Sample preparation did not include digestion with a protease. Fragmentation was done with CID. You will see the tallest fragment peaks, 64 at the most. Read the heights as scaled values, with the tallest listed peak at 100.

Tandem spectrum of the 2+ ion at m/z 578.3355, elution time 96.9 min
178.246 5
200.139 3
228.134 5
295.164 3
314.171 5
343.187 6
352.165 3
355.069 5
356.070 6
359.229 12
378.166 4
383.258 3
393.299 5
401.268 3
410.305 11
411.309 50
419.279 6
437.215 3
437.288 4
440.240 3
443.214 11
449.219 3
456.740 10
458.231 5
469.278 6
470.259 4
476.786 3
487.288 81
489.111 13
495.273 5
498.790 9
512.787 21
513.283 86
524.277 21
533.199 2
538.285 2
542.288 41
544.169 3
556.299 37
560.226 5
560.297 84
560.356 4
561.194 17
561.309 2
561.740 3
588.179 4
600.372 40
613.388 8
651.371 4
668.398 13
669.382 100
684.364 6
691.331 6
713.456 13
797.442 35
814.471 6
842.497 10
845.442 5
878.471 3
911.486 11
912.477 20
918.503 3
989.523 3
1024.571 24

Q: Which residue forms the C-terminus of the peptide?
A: L/I, that is, leucine or isoleucine.

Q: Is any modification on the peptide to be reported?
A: No, there is none to report.

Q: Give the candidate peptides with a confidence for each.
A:
* AEIELLQNLL	0.99

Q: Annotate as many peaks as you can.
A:
* 359.23 = y3
* 487.29 = y4
* 600.37 = y5
* 713.46 = y6
* 842.50 = y7
* 314.17 = b3
* 443.21 = b4
* 556.30 = b5
* 669.38 = b6
* 797.44 = b7
* 911.49 = b8
* 1024.57 = b9
* 469.28 = y4-H2O
* 470.26 = y4-NH3
* 538.29 = b5-H2O
* 651.37 = b6-H2O
* 200.14 = NL-CO internal
* 228.13 = NL internal

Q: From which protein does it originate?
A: Centriolin (CNTRL, Q7Z7A1), residues 1041 to 1050.

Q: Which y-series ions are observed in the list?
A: y3, y4, y5, y6 and y7.